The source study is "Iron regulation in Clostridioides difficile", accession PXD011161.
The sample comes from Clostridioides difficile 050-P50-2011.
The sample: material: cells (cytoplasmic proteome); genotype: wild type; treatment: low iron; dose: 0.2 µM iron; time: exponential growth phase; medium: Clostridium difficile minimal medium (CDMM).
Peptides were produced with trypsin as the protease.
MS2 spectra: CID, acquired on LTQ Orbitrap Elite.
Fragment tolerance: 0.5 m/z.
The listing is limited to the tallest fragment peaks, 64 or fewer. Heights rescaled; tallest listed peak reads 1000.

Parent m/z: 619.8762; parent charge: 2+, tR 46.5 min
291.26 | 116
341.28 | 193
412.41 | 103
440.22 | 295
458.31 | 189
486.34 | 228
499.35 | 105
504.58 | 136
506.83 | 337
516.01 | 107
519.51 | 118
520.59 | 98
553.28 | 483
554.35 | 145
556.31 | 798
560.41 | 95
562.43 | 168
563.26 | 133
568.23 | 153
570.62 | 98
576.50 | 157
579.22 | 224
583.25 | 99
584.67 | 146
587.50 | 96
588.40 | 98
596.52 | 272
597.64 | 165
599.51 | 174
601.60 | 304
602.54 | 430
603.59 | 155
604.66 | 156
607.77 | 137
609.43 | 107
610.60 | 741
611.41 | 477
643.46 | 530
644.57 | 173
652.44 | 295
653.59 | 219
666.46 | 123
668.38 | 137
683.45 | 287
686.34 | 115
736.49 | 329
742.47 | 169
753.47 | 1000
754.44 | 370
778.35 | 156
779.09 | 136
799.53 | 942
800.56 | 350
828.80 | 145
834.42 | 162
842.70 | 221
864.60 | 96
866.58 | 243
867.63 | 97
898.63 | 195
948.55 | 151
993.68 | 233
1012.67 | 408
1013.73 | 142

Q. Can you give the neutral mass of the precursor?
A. First m/z − 1.00728, then × 2: 1237.738 Da.

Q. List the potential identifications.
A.
1) IINVGVSGPGVVK [99%]

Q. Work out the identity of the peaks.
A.
341.28,b3+
412.41,a4+
440.22,b4+
499.35,y5+
506.83,y11++
556.31,y6+
596.52,b6+
610.60,precursor-H2O++
643.46,y7+
644.57,y7+ iso1
666.46,b7-NH3+
683.45,b7+
742.47,y8+
799.53,y9+
800.56,y9+ iso1
898.63,y10+
993.68,b11+
1012.67,y11+
1013.73,y11+ iso1